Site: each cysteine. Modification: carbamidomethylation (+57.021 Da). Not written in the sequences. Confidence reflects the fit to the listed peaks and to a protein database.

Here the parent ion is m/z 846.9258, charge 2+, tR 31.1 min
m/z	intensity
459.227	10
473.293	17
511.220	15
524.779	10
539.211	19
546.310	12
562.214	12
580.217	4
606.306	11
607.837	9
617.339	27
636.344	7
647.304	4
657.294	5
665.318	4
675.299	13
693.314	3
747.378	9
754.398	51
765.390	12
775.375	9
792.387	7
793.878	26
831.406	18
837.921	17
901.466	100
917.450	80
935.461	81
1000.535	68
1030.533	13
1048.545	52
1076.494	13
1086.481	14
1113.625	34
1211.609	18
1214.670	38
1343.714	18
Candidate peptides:
- EGYETLVFHATGVGGR	0.99
Calculated monoisotopic mass: 1691.8267 Da
Precursor mass error: +6.1 ppm
Intensity explained: 46%
Backbone bonds with an ion: 7 of 15
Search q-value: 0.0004
Fragment ions: 562.214 is b_5-H2O | 607.837 is y_12++ | 617.339 is y_7 | 665.318 is a_6 | 675.299 is b_6-H2O | 693.314 is b_6 | 754.398 is y_8 | 792.387 is b_7 | 837.921 is parent-H2O++ | 901.466 is y_9 | 1000.535 is y_10 | 1113.625 is y_11 | 1214.670 is y_12 | 1343.714 is y_13

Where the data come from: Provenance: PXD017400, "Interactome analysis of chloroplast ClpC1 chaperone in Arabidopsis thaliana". The sample is from Arabidopsis thaliana. The sample: material: rosette leaf, StrepTactin affinity eluate. Proteolytic enzyme: trypsin. Measurements were performed with Q Exactive as the instrument.